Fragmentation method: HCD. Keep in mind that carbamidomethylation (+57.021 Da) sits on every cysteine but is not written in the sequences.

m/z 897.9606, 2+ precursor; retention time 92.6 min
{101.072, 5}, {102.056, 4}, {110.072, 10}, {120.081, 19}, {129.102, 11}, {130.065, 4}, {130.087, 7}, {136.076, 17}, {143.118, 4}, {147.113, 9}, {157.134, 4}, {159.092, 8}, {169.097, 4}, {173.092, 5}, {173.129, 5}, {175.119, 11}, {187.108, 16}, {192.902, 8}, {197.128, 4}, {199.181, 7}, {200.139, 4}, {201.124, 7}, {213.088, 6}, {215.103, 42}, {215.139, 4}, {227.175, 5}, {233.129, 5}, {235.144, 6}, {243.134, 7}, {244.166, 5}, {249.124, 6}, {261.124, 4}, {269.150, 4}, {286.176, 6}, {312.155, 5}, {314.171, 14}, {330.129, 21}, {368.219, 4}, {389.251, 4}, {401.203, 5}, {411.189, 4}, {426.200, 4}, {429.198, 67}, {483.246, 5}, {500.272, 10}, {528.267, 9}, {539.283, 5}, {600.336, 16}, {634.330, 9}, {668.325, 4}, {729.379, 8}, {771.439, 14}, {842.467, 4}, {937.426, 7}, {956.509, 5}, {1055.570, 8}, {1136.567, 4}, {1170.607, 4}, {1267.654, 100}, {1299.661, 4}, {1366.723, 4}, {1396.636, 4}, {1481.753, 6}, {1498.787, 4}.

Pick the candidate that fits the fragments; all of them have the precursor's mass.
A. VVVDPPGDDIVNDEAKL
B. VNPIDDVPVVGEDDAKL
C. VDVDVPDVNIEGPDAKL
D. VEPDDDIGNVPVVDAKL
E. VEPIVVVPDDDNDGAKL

Option: C; peptide: VDVDVPDVNIEGPDAKL.

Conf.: 0.99
Ions assigned: 102.056 E immonium | 187.108 a2 | 197.128 int(VP) | 200.139 int(AK) | 213.088 int(PD) | 215.103 b2 | 215.139 int(IE-CO) | 243.134 int(IE) | 286.176 a3 | 312.155 int(DVP) | 314.171 b3 | 330.129 int(DVD) | 401.203 a4 | 411.189 b4-H2O | 426.200 int(PDVN) | 429.198 b4 | 500.272 a5 | 528.267 b5 | 539.283 int(PDVNI) | 600.336 y6 | 634.330 y12++ | 668.325 int(PDVNIE) | 729.379 y7 | 842.467 y8 | 956.509 y9 | 1055.570 y10 | 1170.607 y11 | 1267.654 y12 | 1366.723 y13 | 1481.753 y14